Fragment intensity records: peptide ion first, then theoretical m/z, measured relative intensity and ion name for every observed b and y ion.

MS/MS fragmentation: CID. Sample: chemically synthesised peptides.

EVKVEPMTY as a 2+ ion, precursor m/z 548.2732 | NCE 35
* 182.081;38.0 <y1>
* 229.118;4.0 <b2>
* 283.129;50.0 <y2>
* 293.166;1.0 <b5++>
* 357.213;4.0 <b3>
* 407.212;1.0 <b7++>
* 414.169;3.0 <y3>
* 456.282;6.0 <b4>
* 457.736;33.0 <b8++>
* 483.752;1.0 <y8++>
* 511.222;100.0 <y4>
* 585.324;38.0 <b5>
* 640.265;6.0 <y5>
* 739.333;5.0 <y6>
* 813.417;26.0 <b7>
* 867.428;9.0 <y7>
* 914.465;35.0 <b8>

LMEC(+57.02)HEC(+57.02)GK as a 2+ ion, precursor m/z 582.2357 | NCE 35
* 204.134;5.0 <y2>
* 245.132;20.0 <b2>
* 315.637;10.0 <y5++>
* 364.165;36.0 <y3>
* 374.174;8.0 <b3>
* 395.652;13.0 <y6++>
* 400.657;1.0 <b6++>
* 460.173;46.0 <y7++>
* 480.672;2.0 <b7++>
* 493.208;24.0 <y4>
* 509.183;7.0 <b8++>
* 525.694;81.0 <y8++>
* 534.205;12.0 <b4>
* 630.266;31.0 <y5>
* 671.264;14.0 <b5>
* 790.297;66.0 <y6>
* 800.307;30.0 <b6>
* 919.340;100.0 <y7>
* 960.337;12.0 <b7>
* 1017.359;9.0 <b8>
* 1050.380;9.0 <y8>

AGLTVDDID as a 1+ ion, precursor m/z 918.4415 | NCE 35
* 442.266;8.8 <b5>
* 557.293;10.3 <b6>
* 576.251;7.4 <y5>
* 672.320;36.8 <b7>
* 677.299;7.4 <y6>
* 785.404;100.0 <b8>
* 790.383;2.9 <y7>
* 847.404;2.9 <y8>

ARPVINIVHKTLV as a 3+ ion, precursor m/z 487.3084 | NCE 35
* 228.146;7.0 <b2>
* 231.170;10.0 <y2>
* 269.179;3.0 <b5++>
* 299.190;19.0 <y5++>
* 326.200;33.0 <b6++>
* 332.218;3.0 <y3>
* 348.724;33.0 <y6++>
* 382.742;40.0 <b7++>
* 405.266;15.0 <y7++>
* 424.267;25.0 <b4>
* 432.277;23.0 <b8++>
* 460.313;67.0 <y4>
* 462.287;17.0 <y8++>
* 500.806;12.0 <b9++>
* 518.829;3.0 <y9++>
* 537.351;25.0 <b5>
* 564.854;11.0 <b10++>
* 568.364;6.0 <y10++>
* 597.372;100.0 <y5>
* 615.378;34.0 <b11++>
* 616.890;20.0 <y11++>
* 651.394;76.0 <b6>
* 671.919;60.0 <b12++>
* 694.940;4.0 <y12++>
* 696.440;45.0 <y6>
* 764.478;49.0 <b7>
* 809.524;7.0 <y7>
* 863.546;12.0 <b8>
* 923.567;3.0 <y8>

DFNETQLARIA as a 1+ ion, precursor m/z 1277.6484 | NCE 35
* 671.420;2.0 <y6>
* 772.468;16.0 <y7>
* 848.378;3.0 <b7>
* 901.510;3.0 <y8>
* 919.416;2.0 <b8>
* 1015.553;3.0 <y9>
* 1075.517;21.0 <b9>
* 1162.621;100.0 <y10>
* 1188.601;9.0 <b10>

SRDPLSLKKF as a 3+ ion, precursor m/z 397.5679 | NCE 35
* 166.086;4.0 <y1>
* 211.642;5.0 <y3++>
* 228.614;6.0 <b4++>
* 244.140;2.0 <b2>
* 268.184;4.0 <y4++>
* 285.156;2.0 <b5++>
* 294.181;7.0 <y2>
* 311.700;12.0 <y5++>
* 328.672;5.0 <b6++>
* 359.167;99.0 <b3>
* 368.242;2.0 <y6++>
* 385.214;2.0 <b7++>
* 416.768;100.0 <y7++>
* 422.276;6.0 <y3>
* 456.220;28.0 <b4>
* 513.309;9.0 <b9++>
* 535.360;8.0 <y4>
* 569.304;9.0 <b5>
* 622.392;41.0 <y5>
* 656.336;3.0 <b6>
* 735.476;3.0 <y6>
* 769.420;2.0 <b7>
* 897.515;2.0 <b8>

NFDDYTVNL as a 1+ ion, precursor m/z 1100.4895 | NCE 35
* 377.146;2.6 <b3>
* 446.261;1.3 <y4>
* 492.173;7.8 <b4>
* 609.324;6.5 <y5>
* 655.236;18.2 <b5>
* 724.351;1.3 <y6>
* 756.284;28.6 <b6>
* 839.378;2.6 <y7>
* 855.352;100.0 <b7>
* 969.395;31.2 <b8>
* 986.447;2.6 <y8>

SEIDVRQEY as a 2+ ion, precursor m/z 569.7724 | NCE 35
* 182.081;19.6 <y1>
* 217.082;47.8 <b2>
* 311.124;6.5 <y2>
* 330.166;21.7 <b3>
* 414.714;6.5 <b7++>
* 439.182;10.9 <y3>
* 445.193;21.7 <b4>
* 461.735;65.2 <y7++>
* 479.235;100.0 <b8++>
* 526.256;10.9 <y8++>
* 544.261;26.1 <b5>
* 595.283;63.0 <y4>
* 694.352;32.6 <y5>
* 700.362;19.6 <b6>
* 809.379;91.3 <y6>
* 828.421;34.8 <b7>
* 922.463;71.7 <y7>
* 957.464;54.3 <b8>

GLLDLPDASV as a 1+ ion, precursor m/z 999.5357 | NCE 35
* 284.197;2.0 <b3>
* 399.224;4.0 <b4>
* 488.235;100.0 <y5>
* 512.308;14.0 <b5>
* 601.319;13.0 <y6>
* 609.361;1.0 <b6>
* 716.346;5.0 <y7>
* 724.388;3.0 <b7>
* 795.425;52.0 <b8>
* 829.430;8.0 <y8>
* 882.457;51.0 <b9>

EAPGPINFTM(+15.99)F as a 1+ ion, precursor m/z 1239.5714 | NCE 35
* 675.281;5.0 <y5>
* 826.409;2.0 <b8>
* 885.417;6.0 <y7>
* 927.457;2.0 <b9>
* 942.439;1.0 <y8>
* 1039.492;100.0 <y9>
* 1074.492;5.0 <b10>

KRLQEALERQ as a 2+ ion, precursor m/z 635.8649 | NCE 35
* 285.203;4.0 <b2>
* 303.178;8.0 <y2>
* 398.287;1.0 <b3>
* 432.220;1.0 <y3>
* 484.780;2.0 <b8++>
* 526.346;3.0 <b4>
* 545.304;4.0 <y4>
* 562.830;54.0 <b9++>
* 571.817;100.0 <y9++>
* 616.341;16.0 <y5>
* 655.389;13.0 <b5>
* 726.426;3.0 <b6>
* 745.384;4.0 <y6>
* 839.510;5.0 <b7>
* 873.442;4.0 <y7>
* 968.552;20.0 <b8>
* 986.527;16.0 <y8>
* 1124.653;2.0 <b9>

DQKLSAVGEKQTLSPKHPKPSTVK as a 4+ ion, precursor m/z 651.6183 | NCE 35
* 244.093;5.7 <b2>
* 372.188;2.9 <b3>
* 378.734;11.4 <y7++>
* 447.264;25.7 <y8++>
* 466.924;5.7 <b13+++>
* 485.272;8.6 <b4>
* 511.311;20.0 <y9++>
* 531.314;14.3 <y5>
* 559.838;14.3 <y10++>
* 572.304;11.4 <b5>
* 592.817;8.6 <b11++>
* 602.348;5.7 <y16+++>
* 603.354;14.3 <y11++>
* 616.671;14.3 <b17+++>
* 621.355;11.4 <y17+++>
* 643.341;34.3 <b6>
* 659.409;5.7 <y6>
* 678.057;11.4 <y19+++>
* 691.720;5.7 <b19+++>
* 707.067;68.6 <y20+++>
* 710.420;28.6 <y13++>
* 724.071;2.9 <b20+++>
* 742.409;5.7 <b7>
* 743.399;8.6 <b14++>
* 744.762;77.1 <y21+++>
* 756.461;48.6 <y7>
* 774.449;31.4 <y14++>
* 787.460;100.0 <y22+++>
* 791.925;2.9 <b15++>
* 799.431;5.7 <b8>
* 819.787;17.1 <b23+++>
* 838.496;8.6 <y15++>
* 855.973;20.0 <b16++>
* 893.520;8.6 <y8>
* 924.502;2.9 <b17++>
* 928.473;5.7 <b9>
* 931.528;8.6 <y17++>
* 1056.568;2.9 <b10>
* 1060.097;2.9 <y20++>